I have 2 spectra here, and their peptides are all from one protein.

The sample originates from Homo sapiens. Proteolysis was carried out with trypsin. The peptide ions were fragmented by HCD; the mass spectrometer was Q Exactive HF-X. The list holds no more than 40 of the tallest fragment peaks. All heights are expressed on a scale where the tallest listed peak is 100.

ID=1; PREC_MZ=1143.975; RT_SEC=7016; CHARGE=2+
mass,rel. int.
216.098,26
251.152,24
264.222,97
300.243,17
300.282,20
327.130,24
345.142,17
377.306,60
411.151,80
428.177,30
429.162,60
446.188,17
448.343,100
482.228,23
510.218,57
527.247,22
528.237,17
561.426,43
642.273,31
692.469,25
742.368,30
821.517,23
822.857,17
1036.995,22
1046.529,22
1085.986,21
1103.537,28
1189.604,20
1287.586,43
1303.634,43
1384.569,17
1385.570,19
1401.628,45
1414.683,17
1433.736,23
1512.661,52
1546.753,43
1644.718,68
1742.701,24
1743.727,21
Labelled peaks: 216.098 b2; 264.222 y2; 327.130 b3-H2O; 345.142 b3; 377.306 y3; 428.177 b4-H2O; 429.162 b4-NH3; 446.188 b4; 448.343 y4; 527.247 b5-H2O; 528.237 b5-NH3; 561.426 y5; 642.273 b6-H2O; 692.469 y6; 821.517 y7; 822.857 y14-H3PO4(2+); 1103.537 y9; 1287.586 y11-H3PO4; 1385.570 y11; 1401.628 y12-H3PO4; 1644.718 y14-H3PO4; 1742.701 y14
Leading candidate: QSETVDQNS(+79.97)DS(+79.97)DEMLAILK(+4.03)
Estimated confidence: secure, 99%
Next best: none

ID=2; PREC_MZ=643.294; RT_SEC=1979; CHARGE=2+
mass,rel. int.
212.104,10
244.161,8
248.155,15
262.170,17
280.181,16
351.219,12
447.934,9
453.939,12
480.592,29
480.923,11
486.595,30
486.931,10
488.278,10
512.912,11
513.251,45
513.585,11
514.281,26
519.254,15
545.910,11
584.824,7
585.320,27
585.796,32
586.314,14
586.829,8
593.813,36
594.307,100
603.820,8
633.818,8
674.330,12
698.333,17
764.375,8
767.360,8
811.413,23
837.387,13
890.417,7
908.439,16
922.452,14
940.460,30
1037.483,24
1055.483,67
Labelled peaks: 248.155 b2; 262.170 y2-H2O; 280.181 y2; 351.219 y3; 514.281 y4; 594.307 p-H3PO4(2+); 674.330 b6-H3PO4; 698.333 y6-H3PO4; 811.413 y7-H3PO4; 837.387 b7-H3PO4; 908.439 b8-H3PO4; 940.460 y8-H3PO4; 1037.483 b9-H3PO4; 1055.483 y9-H3PO4
Leading candidate: K(+4.03)DELS(+79.97)DYAEK(+4.03)
Estimated confidence: secure, 99%
Next best: none

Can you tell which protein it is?
Transcriptional regulator ATRX (ATRX, P46100).